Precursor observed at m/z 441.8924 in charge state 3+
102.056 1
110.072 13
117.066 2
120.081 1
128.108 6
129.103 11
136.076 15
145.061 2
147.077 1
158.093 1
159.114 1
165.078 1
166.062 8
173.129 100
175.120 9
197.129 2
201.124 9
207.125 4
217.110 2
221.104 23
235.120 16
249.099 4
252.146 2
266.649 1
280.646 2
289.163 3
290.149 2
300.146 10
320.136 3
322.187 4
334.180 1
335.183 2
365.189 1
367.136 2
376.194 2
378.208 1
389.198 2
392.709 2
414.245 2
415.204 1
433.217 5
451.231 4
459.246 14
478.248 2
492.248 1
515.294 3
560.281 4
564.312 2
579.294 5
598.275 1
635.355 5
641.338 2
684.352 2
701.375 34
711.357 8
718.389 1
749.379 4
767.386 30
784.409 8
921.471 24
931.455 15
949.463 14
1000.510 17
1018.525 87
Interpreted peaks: 175.12: y1 +R, 322.19: y2 +F, 459.25: y3 +H, 701.38: y5 +LE, 201.12: b2 +SI, 433.22: b7++, 158.09: y1-NH3, 684.35: y5-NH3, 173.13: a2, 102.06: E immonium, 110.07: H immonium, 120.08: F immonium
Assignment: SIPH[+57.0215]MLEHFR [50%]; else [+57.0215]-SIPHMLEHFR [15%]; else SIPHM[+57.0215]LEHFR [5%]
The site of the modification is ambiguous.

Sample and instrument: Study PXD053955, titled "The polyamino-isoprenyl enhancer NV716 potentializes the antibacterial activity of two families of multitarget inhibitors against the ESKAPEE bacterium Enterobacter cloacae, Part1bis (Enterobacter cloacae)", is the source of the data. Source organism: Enterobacter cloacae. Experimental condition: strain: ATCC 23355; material: cell lysate; extract: streptavidin enrichment of click-labelled proteins. Cleaved with trypsin. MS/MS acquired on Q Exactive Plus. Fragments with a clear isotope pattern were recalculated as singly charged ions.